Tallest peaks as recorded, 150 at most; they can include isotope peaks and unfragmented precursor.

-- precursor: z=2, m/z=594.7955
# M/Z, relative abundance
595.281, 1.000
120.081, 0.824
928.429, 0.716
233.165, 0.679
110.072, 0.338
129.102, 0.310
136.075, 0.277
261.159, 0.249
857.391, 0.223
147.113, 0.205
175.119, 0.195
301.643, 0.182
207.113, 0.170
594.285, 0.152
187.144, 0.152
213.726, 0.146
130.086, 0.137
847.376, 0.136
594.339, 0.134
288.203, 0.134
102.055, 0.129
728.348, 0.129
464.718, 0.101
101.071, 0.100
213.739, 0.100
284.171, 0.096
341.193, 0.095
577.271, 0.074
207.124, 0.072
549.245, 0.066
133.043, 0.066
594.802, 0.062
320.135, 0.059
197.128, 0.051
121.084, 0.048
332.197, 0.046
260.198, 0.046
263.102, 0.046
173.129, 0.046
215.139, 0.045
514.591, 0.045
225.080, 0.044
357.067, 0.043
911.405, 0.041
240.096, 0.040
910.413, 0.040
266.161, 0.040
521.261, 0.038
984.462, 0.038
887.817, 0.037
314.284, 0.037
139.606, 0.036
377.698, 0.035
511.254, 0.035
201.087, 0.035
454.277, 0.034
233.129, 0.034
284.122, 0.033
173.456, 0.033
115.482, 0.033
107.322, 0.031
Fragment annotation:
  147.113 y1 +K
  284.171 y2 +H
  341.193 y3 +G
  454.277 y4 +L
  728.348 y6 +NC[Carbamidomethyl]
  857.391 y7 +E
  928.429 y8 +A
  464.718 y8^2
  521.261 y9^2 +L
  261.159 b2 +FL
  332.197 b3 +A
  129.102 y1-H2O
  130.086 y1-NH3
  266.161 y2-H2O
  910.413 y8-H2O
  911.405 y8-NH3
  233.165 a2
  201.087 AE internal
  102.055 imm. E
  110.072 imm. H
  120.081 imm. F
  133.043 imm. C(cam)
  121.084 imm. F iso1
Possible identities:
1) FLAENC[Carbamidomethyl]LGHK, firm
Mods: carbamidomethylation on C6; Monoisotopic mass: 1187.5757 Da; Share of listed intensity explained: 54%; Backbone bonds with an ion: 8 of 9; Precursor neutral mass: 1187.576 Da

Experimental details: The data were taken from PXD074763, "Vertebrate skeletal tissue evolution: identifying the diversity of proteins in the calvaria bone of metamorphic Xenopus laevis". Source species: Xenopus laevis. The sample: material: calvaria bone (frontoparietal); time: stage NF60 (metamorphic tadpole). Protein digestion was performed with trypsin. Instrument of acquisition: Q Exactive HF-X. Charge deconvolution was applied to those fragments whose charge was readable.